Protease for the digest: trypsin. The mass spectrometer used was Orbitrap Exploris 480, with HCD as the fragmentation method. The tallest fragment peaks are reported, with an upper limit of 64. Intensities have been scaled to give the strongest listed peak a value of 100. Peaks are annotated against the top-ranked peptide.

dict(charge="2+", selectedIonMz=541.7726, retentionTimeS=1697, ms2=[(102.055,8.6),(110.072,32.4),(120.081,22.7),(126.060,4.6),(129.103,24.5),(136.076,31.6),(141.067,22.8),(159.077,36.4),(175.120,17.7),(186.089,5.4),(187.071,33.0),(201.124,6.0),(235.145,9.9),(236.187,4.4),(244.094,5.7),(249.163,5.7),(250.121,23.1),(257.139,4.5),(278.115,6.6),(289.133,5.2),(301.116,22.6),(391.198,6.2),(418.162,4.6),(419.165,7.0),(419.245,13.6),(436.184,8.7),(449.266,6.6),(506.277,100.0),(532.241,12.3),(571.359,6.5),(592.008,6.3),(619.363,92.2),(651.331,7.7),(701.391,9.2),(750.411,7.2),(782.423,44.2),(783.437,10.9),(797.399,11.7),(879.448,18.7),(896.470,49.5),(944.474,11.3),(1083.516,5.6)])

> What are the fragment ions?
506.28  y4
619.36  y5
896.47  y7
782.42  y6
159.08  a2
187.07  b2
136.08  Imm-Y
250.12  int NY-CO
301.12  b3
879.45  y7-NH3
175.12  y1
419.25  y3
102.06  Imm-E
278.12  int NY
391.20  int NYL
201.12  int LS
244.09  int EN
289.13  y2-NH3

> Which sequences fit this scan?
GENYLSIMR
Match probability: 0.99

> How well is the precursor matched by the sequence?
The m/z should be 541.7686 in theory, so the error is +7.4 ppm.

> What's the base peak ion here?
The ion observed at m/z 506.277 is y4. It represents the last 4 residues (SIMR), charge 1+.

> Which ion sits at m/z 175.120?
That peak, m/z 175.120, is y1: the last residue (R), charge 1+.